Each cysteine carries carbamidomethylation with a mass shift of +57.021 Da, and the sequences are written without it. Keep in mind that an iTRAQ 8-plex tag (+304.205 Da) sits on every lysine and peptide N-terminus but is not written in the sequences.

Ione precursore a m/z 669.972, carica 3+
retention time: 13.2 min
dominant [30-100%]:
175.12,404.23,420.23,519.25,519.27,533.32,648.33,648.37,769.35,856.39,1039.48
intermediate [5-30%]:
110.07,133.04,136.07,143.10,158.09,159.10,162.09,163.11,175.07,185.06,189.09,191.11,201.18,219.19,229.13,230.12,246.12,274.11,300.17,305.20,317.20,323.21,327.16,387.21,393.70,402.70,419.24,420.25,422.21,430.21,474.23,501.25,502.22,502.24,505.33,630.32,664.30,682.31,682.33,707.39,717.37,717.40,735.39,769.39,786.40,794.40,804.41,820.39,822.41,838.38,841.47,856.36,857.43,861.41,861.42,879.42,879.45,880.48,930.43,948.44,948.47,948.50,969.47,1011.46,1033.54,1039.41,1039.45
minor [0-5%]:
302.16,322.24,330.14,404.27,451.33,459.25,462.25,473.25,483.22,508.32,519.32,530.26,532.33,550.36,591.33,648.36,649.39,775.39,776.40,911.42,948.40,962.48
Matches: {"DLDSSGCLSSYN[Deamidated]SAAR": "99%"}
Elemental formula: C74[13C]7H130N23[15N]O33S | Calculated monoisotopic mass: 2006.9158 Da | Intensity explained: 44% | Bonds covered: 13 of 15 | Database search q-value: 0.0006
Annotation: y(1) (175.12) | y(3) (317.20) | y(3)++ (159.10) | y(4) (404.23) | y(5) (519.25) | y(6) (682.31) | y(7) (769.35) | y(8) (856.39) | y(9) (969.47) | b(2) (533.32) | b(3) (648.36) | b(4) (735.39) | b(5) (822.41) | b(6) (879.45) | b(7) (1039.48) | y(1)-NH3 (158.09) | y(2)-NH3 (229.13) | y(3)-NH3 (300.17) | y(4)-NH3 (387.21) | y(5)-H2O (501.25) | y(8)-H2O (838.38) | b(4)-H2O (717.37) | b(5)-H2O (804.41) | b(6)-H2O (861.42) | a(2) (505.33) | a(4) (707.39) | precursor-NH3+++ (664.30) | SAA internal (230.12) | Y immonium (136.07)

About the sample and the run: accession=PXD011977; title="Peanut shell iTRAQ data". Origin (species): Arachis hypogaea. Experimental condition: run type: fraction series; material: shell; extract: high-pH reversed-phase peptide fraction; itraq channels: mixed treatment conditions. Digestion was done with trypsin. Instrument of acquisition: TripleTOF 5600.